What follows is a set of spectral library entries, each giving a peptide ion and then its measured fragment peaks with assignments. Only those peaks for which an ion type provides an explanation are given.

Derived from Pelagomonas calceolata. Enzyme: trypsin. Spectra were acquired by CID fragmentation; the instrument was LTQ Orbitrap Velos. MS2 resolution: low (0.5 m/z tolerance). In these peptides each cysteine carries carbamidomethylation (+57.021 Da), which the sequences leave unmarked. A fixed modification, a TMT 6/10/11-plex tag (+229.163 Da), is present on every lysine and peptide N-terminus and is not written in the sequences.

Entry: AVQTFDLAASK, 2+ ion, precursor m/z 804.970
picco 273.30: 88 a1
picco 301.29: 274 b1
picco 372.34: 113 a2
picco 376.25: 240 y1
picco 377.37: 70 y1 iso1
picco 400.25: 403 b2
picco 401.40: 51 b2 iso1
picco 463.28: 358 y2
picco 464.28: 102 y2 iso1
picco 500.35: 54 a3
picco 528.35: 363 b3
picco 529.28: 108 b3 iso1
picco 534.30: 410 y3
picco 535.33: 85 y3 iso1
picco 587.29: 76 y4-H2O
picco 601.54: 79 a4
picco 605.39: 443 y4
picco 606.53: 93 y4 iso1
picco 629.42: 267 b4
picco 630.58: 93 b4 iso1
picco 718.50: 876 y5
picco 719.59: 399 y5 iso1
picco 758.45: 111 b5-H2O
picco 776.49: 182 b5
picco 833.55: 279 y6
picco 834.66: 131 y6 iso1
picco 891.48: 999 b6
picco 892.61: 418 b6 iso1
picco 980.58: 287 y7
picco 981.72: 137 y7 iso1
picco 1075.63: 228 b8
picco 1076.57: 110 b8 iso1
picco 1081.62: 298 y8
picco 1082.58: 160 y8 iso1
picco 1146.58: 196 b9
picco 1147.64: 121 b9 iso1
picco 1209.72: 176 y9
picco 1210.67: 157 y9 iso1
picco 1233.81: 40 b10
picco 1308.70: 133 y10
Estimated probability: 99%